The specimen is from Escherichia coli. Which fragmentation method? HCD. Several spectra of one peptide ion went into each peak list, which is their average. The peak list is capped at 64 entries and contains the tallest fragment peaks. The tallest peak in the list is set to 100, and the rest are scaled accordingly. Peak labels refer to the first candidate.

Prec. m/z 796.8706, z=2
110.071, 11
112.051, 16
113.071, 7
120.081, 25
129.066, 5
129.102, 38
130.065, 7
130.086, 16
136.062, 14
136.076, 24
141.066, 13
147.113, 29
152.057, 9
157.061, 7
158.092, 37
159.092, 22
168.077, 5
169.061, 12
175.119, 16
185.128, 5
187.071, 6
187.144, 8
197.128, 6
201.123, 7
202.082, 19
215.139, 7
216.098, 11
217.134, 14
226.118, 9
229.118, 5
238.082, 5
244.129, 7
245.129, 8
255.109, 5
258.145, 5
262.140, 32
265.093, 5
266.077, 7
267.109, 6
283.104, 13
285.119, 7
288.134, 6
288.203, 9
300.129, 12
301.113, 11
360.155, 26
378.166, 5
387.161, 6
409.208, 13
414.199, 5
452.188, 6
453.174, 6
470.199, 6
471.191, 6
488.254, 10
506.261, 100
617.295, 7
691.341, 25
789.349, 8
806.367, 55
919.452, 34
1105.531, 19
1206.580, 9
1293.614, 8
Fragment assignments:
ion	m/z
imm(F)	120.081
y1-H2O	129.102
y1-NH3	130.086
y1	147.113
a2	158.092
imm(W)	159.092
b2-H2O	168.077
b2-NH3	169.061
internal-LN[+0.9840]-CO	201.123
internal-NS	202.082
internal-PF-CO	217.134
internal-QP	226.118
internal-LN[+0.9840]	229.118
y2-H2O	244.129
internal-PF	245.129
y2	262.140
b3-NH3	283.104
internal-TW	288.134
b3	300.129
internal-N[+0.9840]GQ	301.113
internal-PFD	360.155
b4	387.161
y3	409.208
internal-LN[+0.9840]GQ	414.199
b5-H2O	470.199
y4-H2O	488.254
y4	506.261
y5-NH3	617.295
y6	691.341
y7-NH3	789.349
y7	806.367
y8	919.452
y9	1105.531
y10	1206.580
y11	1293.614
Best candidate: NANSTWLN[+0.9840]GQPFDK, firm, 99%
Mods: deamidation on N8
Chemical formula: C70H101N19O24
Theoretical neutral mass: 1591.7267 Da
Share of listed intensity explained: 73%
Bond coverage: 10 of 13
Taxon: Escherichia coli
Order taken from the database: N1-N3, G9-Q10